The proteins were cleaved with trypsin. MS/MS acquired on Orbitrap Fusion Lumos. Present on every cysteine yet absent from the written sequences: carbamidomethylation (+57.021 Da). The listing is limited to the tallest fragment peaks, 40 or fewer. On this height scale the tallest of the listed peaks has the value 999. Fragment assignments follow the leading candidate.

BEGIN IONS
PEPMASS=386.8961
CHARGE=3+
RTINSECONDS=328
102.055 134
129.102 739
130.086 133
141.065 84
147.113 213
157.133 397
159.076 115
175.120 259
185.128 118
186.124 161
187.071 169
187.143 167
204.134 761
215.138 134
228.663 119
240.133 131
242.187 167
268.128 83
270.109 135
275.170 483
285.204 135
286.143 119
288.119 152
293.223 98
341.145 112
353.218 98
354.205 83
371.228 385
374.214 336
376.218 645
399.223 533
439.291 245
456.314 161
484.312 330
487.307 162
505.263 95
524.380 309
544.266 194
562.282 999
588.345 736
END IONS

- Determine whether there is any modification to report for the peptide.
  No modifications to list.

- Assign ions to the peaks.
  102.055 → immonium E
129.102 → y1-H2O
130.086 → y1-NH3
147.113 → y1
159.076 → GE-CO internal
186.124 → y2-H2O
187.071 → GE internal
204.134 → y2
242.187 → b2
270.109 → GET-H2O internal
275.170 → y3
288.119 → GET internal
353.218 → b3-H2O
354.205 → b3-NH3
371.228 → b3
376.218 → y4
456.314 → a4
484.312 → b4
505.263 → y5
562.282 → y6

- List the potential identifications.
  1. LKELIGETAGK - high